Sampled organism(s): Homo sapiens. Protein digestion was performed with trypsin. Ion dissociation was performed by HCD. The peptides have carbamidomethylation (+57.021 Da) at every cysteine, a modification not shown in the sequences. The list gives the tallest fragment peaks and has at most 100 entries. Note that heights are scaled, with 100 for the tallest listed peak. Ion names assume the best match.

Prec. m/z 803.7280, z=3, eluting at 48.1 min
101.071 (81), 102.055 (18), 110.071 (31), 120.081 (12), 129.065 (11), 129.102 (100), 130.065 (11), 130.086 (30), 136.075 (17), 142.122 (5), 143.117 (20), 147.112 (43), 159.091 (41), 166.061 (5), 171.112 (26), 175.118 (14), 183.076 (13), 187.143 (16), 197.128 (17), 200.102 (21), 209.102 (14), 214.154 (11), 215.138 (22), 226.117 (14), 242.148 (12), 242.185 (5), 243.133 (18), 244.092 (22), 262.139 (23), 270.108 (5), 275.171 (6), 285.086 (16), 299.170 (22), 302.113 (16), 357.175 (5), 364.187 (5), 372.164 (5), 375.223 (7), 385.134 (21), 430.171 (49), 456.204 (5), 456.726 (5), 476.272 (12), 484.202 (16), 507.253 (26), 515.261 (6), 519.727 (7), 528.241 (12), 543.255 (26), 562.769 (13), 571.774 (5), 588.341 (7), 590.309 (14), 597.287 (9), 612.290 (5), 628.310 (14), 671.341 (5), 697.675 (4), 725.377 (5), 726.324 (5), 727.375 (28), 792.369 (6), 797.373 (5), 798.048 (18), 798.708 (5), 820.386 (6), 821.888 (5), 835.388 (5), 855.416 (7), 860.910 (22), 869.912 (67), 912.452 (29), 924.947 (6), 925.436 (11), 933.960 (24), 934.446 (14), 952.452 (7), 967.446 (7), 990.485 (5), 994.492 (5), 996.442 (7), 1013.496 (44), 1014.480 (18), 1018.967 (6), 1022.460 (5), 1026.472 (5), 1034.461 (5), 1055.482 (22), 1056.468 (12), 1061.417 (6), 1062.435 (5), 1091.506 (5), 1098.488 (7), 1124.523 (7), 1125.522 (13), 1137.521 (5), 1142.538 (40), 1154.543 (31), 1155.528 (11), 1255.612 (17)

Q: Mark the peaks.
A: 147.11 (y1); 262.14 (y2); 375.22 (y3); 476.27 (y4); 590.31 (y5); 727.38 (y6); 364.19 (y6²⁺); 855.42 (y7); 912.45 (y8); 456.73 (y8²⁺); 1013.50 (y9); 507.25 (y9²⁺); 1142.54 (y10); 571.77 (y10²⁺); 1255.61 (y11); 628.31 (y11²⁺); 869.91 (y16²⁺); 933.96 (y17²⁺); 302.11 (b2); 430.17 (b3); 543.26 (b4); 671.34 (b5); 1055.48 (b9); 528.24 (b9²⁺); 1154.54 (b10); 967.45 (b17²⁺); 129.10 (y1-H2O); 130.09 (y1-NH3); 1124.52 (y10-H2O); 1125.52 (y10-NH3); 562.77 (y10-H2O²⁺); 860.91 (y16-H2O²⁺); 924.95 (y17-H2O²⁺); 925.44 (y17-NH3²⁺); 519.73 (b9-NH3²⁺); 1137.52 (b10-NH3); 515.26 (a4); 798.05 (parent-NH3³⁺); 187.14 (TL-CO internal); 197.13 (TL-H2O internal); 214.15 (QL-CO internal); 215.14 (TL internal); 242.15 (QL internal); 242.19 (LK internal); 243.13 (IE internal); 244.09 (DQ internal); 270.11 (PGD internal); 357.18 (DQL internal); 385.13 (PGDD internal); 484.20 (PGDDV internal); 597.29 (PGDDVI internal); 101.07 (immonium Q); 102.06 (immonium E); 110.07 (immonium H); 159.09 (immonium W)

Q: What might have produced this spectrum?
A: WDQLKPGDDVIETGQHNTLDK
Assignment confidence: 99%

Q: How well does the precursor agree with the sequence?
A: Referenced to the computed m/z of 803.7275, the error is +0.6 ppm.

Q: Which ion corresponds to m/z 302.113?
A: The annotation at m/z 302.113 is b2, which stands for the first 2 residues (WD), charge 1+.